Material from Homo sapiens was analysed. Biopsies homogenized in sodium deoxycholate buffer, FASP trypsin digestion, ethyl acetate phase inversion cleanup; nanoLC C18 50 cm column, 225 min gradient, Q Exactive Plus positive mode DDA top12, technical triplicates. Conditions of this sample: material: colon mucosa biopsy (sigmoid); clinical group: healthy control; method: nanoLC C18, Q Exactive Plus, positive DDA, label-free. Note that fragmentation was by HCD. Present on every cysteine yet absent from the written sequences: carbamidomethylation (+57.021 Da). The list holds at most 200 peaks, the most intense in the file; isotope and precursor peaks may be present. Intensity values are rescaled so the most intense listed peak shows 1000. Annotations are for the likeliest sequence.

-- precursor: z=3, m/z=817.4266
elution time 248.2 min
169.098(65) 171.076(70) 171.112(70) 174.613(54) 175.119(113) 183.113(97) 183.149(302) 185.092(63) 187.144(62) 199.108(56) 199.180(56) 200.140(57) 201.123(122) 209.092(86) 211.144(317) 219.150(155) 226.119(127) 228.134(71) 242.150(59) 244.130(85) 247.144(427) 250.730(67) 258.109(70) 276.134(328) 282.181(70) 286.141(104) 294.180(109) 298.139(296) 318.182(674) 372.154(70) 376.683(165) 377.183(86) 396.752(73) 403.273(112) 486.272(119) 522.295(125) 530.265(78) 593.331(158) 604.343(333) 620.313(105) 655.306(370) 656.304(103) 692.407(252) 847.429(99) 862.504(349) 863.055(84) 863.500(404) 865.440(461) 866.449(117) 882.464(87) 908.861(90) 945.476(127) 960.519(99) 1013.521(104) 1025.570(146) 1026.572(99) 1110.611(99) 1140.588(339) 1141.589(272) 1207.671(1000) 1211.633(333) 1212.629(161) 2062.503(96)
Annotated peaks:
865.440 b8
655.306 b6
862.504 y8
1140.588 b10
1211.633 y11
298.139 int. PEA
1141.589 b10 M+1
692.407 y6
376.683 b7++
1212.629 y11 M+1
593.331 y5
1025.570 y9
226.119 b2-NH3
522.295 y4
486.272 int. PIFQ
866.449 b8 M+1
294.180 y2
620.313 b11++
286.141 int. VAD
656.304 b6 M+1
1026.572 y9 M+1
847.429 b8-H2O
377.183 b7++ M+1
282.181 int. API
171.076 b3-NH3++
Shortlist:
* NKDPEAPIFQVADYGIVADLFK: 0.99
Chemical formula: C114H172N26O34
Mass error: +2.1 ppm
Protein match: Electron transfer flavoprotein subunit alpha, mitochondrial (ETFA, P13804)
Species: Homo sapiens
Precursor neutral mass: 2449.258 Da